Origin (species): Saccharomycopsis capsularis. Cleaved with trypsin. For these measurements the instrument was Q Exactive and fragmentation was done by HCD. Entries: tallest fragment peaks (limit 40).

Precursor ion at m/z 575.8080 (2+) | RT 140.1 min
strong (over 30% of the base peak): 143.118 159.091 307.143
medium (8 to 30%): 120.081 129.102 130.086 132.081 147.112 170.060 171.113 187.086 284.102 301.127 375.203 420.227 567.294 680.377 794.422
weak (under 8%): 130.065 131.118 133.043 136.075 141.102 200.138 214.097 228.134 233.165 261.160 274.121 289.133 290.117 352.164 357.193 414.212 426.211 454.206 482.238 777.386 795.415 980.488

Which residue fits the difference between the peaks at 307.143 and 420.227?
The observed gap, 113.084, agrees with the residue mass of leucine or isoleucine (L/I), 113.084.

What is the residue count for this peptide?
9 residues in total.

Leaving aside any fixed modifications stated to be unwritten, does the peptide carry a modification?
Yes. The peptide carries the following: carbamidomethylation on C8.

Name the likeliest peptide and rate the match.
GLWNLFLC(+57.02)K (prob. 99%)

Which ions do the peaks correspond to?
120.081: immonium F, 129.102: y1-18, 130.086: y1-17, 133.043: immonium C(cam), 143.118: a2, 147.112: y1, 159.091: immonium W, 171.113: b2, 200.138: NL-28 internal, 228.134: NL internal, 233.165: LF-28 internal, 261.160: LF internal, 274.121: LC(+57.02) internal, 289.133: y2-18, 290.117: y2-17, 301.127: WN internal, 307.143: y2, 357.193: b3, 375.203: NLF internal, 414.212: LWN internal, 420.227: y3, 454.206: b4-17, 482.238: y7-17^2, 567.294: y4, 680.377: y5, 794.422: y6

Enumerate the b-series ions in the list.
b2 and b3.

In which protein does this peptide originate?
Acyl-CoA dehydrogenase (DASC09_033330, A0AAV5QMK2, Saccharomycopsis crataegensis), residues 77 to 85.

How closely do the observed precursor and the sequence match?
Calculated m/z 575.8075 implies an error of +0.8 ppm.

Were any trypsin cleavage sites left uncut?
Zero missed sites.